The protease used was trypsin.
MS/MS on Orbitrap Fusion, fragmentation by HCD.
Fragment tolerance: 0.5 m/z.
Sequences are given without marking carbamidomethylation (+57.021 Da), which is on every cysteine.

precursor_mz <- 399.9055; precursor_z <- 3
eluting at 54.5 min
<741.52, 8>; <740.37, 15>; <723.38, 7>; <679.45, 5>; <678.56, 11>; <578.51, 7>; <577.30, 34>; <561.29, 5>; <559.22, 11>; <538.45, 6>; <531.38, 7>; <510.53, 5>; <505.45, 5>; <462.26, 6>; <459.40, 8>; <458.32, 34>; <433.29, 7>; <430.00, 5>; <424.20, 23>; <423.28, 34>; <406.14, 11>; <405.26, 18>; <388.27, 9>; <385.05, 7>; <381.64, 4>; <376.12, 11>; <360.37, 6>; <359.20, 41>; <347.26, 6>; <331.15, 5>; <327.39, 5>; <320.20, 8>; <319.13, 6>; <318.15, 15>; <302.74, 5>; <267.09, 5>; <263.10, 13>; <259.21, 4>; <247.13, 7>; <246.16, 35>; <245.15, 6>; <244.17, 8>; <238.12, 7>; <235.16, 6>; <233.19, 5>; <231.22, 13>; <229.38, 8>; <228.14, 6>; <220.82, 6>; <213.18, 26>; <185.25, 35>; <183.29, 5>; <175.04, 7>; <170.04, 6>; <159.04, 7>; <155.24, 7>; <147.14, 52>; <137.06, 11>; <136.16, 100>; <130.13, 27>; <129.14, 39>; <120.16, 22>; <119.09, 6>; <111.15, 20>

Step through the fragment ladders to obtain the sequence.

The precursor appears at m/z 399.9055 with charge 3+; its neutral mass is 1196.695 Da.

y ions in order from the C-terminus, measured from water plus a proton (19.018):
y1 147.14: +128.12 = K/Q
y2 246.16: +99.02 = V
y3 359.20: +113.04 = L/I
y4 458.32: +99.12 = V
y6 678.56: +220.24 = a mass that would fit G + Y
Final y -> MH+: 519.14 = an unread stretch

We read the b series from the N-terminus, starting from a proton (1.007):
b 423.28: +422.27 = an unread stretch
b 577.30: +154.02 = a mass that would fit G + P
b 740.37: +163.07 = Y

The complement of y 678.56 lies 96.87 from b 423.28: P
The complement of y 678.56 lies 57.15 from b 577.30: G

That gives (422.27 Da)PGYVLV(K/Q); these steps do not settle the rest. Any L could be I.

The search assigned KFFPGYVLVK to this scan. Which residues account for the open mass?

422.27 Da is KFF, whose residues add up to 422.232.
Whole peptide: calculated 1196.696 Da, measured 1196.695.

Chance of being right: 99%
Explained peaks: [(147.14, "y1"), (246.16, "y2"), (359.20, "y3"), (458.32, "y4"), (678.56, "y6"), (388.27, "y7 2+"), (423.28, "b3"), (577.30, "b5"), (740.37, "b6"), (129.14, "y1-H2O"), (228.14, "y2-H2O"), (405.26, "b3-H2O"), (723.38, "b6-NH3"), (120.16, "imm. F"), (136.16, "imm. Y"), (360.37, "y3 iso1"), (459.40, "y4 iso1"), (679.45, "y6 iso1"), (741.52, "b6 iso1")]